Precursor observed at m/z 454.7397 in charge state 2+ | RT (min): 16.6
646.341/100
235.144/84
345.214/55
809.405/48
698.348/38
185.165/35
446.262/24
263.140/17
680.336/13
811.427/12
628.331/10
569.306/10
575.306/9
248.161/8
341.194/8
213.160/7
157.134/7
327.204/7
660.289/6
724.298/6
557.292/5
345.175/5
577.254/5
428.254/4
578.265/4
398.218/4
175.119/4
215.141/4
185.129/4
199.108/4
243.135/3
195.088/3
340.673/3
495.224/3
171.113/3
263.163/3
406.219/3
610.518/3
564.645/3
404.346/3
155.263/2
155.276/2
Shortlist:
1. VYAETPTK | 99%
Modified residues: none
Molecular formula: C41H65N9O14
Calculated mass: 907.4651 Da
Precursor mass error: -0.3 ppm
Intensity explained: 65%
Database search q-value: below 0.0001
Order not shown by the fragments: T7-K8
Assignments: 171.113 int TP-CO, 199.108 int TP, 235.144 a2, 248.161 y2, 263.140 b2, 327.204 y3-H2O, 345.214 y3, 428.254 y4-H2O, 446.262 y4, 557.292 y5-H2O, 575.306 y5, 628.331 y6-H2O, 646.341 y6, 809.405 y7

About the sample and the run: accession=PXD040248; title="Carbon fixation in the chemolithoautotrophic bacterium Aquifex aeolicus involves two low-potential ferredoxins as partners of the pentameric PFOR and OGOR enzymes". The analysed material came from Aquifex aeolicus. Sample details: strain: VF5; material: cells; medium: SME mineral medium with thiosulfate under H2/CO2; time: late exponential phase; extract: total protein extract (5% SDS), S-Trap digestion. enzyme=trypsin. Instrument and fragmentation method: Q Exactive, HCD.